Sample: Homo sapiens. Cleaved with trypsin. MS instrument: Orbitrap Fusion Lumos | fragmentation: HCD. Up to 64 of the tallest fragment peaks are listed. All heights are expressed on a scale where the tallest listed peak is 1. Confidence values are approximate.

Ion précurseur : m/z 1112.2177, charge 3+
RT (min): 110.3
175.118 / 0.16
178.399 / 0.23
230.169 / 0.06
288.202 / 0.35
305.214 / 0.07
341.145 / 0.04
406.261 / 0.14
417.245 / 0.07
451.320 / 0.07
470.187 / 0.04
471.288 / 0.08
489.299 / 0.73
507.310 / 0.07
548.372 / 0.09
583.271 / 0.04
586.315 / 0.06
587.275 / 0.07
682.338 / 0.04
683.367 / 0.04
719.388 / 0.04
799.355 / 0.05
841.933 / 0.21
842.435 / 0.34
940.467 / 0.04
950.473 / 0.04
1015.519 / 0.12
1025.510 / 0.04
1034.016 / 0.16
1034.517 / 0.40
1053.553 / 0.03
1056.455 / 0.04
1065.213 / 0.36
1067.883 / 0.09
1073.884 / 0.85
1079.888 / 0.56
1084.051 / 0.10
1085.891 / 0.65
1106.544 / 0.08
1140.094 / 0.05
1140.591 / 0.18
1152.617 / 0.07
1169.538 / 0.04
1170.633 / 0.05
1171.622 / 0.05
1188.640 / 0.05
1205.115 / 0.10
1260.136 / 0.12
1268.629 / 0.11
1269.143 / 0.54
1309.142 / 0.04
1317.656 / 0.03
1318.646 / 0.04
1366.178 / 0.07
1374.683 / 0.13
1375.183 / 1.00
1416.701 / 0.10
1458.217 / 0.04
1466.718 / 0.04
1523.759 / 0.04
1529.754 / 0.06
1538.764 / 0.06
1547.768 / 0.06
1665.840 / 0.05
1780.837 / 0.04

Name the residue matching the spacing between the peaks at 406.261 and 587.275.
The gap amounts to 181.014; the matching residue is threonine (T) with phosphorylation at residue mass 181.014.

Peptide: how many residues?
The peptide has 25 residues.

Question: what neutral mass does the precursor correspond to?
3333.631 Da, calculated as (m/z − 1.00728) × 3.

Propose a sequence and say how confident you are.
(tmtpro)-TT(ph)PDQELVPASEPVWERPWSVEEIR (0.99)

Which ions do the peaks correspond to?
175.12 (y1+); 288.20 (y2+); 305.21 (whole tag); 341.15 (internal-PDQ); 406.26 (b1+); 417.25 (y3+); 470.19 (internal-PDQE); 489.30 (b2-H3PO4+); 583.27 (internal-PDQEL); 586.32 (y9++); 587.28 (b2+); 682.34 (internal-PDQELV); 799.36 (b4+); 841.93 (y13++); 842.44 (y13++ M+1); 1015.52 (y8+); 1025.51 (y17-NH3++); 1034.02 (y17++); 1056.46 (b6+); 1106.54 (precursor-NH3+++); 1140.09 (y19++); 1169.54 (b7+); 1170.63 (b8-H3PO4+); 1171.62 (y9+); 1260.14 (y21-NH3++); 1366.18 (y23-NH3++); 1374.68 (y23++); 1665.84 (y13-NH3+)

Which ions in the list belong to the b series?
b1, b2, b4, b6 and b7.

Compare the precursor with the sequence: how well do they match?
Since the calculated m/z is 1112.2154, the error works out to +2.1 ppm.